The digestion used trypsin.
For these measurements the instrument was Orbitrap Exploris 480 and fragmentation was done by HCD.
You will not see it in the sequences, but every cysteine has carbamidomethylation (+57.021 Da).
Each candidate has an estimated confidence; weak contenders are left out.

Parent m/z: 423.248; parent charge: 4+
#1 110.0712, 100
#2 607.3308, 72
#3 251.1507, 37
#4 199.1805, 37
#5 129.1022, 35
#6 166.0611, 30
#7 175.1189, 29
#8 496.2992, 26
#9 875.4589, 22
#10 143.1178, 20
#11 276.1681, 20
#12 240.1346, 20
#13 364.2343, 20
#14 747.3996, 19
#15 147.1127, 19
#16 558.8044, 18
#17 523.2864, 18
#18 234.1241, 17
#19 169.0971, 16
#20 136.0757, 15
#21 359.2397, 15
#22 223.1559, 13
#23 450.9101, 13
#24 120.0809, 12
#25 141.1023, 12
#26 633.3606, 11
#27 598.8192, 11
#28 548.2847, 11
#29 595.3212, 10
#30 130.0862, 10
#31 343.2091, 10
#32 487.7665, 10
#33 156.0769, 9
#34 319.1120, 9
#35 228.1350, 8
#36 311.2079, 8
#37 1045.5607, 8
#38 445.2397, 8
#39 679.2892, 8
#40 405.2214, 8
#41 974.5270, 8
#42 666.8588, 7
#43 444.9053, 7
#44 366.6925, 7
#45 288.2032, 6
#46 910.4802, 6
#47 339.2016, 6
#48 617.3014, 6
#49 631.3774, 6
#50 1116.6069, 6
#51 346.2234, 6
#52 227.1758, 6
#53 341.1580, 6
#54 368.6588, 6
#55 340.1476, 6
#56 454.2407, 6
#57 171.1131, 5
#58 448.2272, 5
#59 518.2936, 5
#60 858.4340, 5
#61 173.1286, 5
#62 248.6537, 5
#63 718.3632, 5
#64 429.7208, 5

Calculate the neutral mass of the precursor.
1688.963 Da, found by subtracting 1.00728 from the m/z and multiplying the difference by 4.

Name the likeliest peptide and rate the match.
LLIHPAAVQNHHALR (prob. 0.99)

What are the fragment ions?
y1 (175.12), y2 (288.20), y3 (359.24), y4 (496.30), y4(2+) (248.65), y5 (633.36), y6 (747.40), y7 (875.46), y8 (974.53), y8(2+) (487.77), y9 (1045.56), y9(2+) (523.29), y10 (1116.61), y10(2+) (558.80), y11(2+) (607.33), y11(3+) (405.22), y12(3+) (450.91), b2 (227.18), y7-17 (858.43), y7-17(2+) (429.72), y11-17(2+) (598.82), a2 (199.18), internal PA-28 (141.10), internal AV-28 (143.12), internal PA (169.10), internal AV (171.11), internal IH-28 (223.16), internal VQ (228.14), internal PAA (240.13), internal IH (251.15), internal PAAV (339.20), internal LIH (364.23), immonium H (110.07)

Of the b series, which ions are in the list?
b2.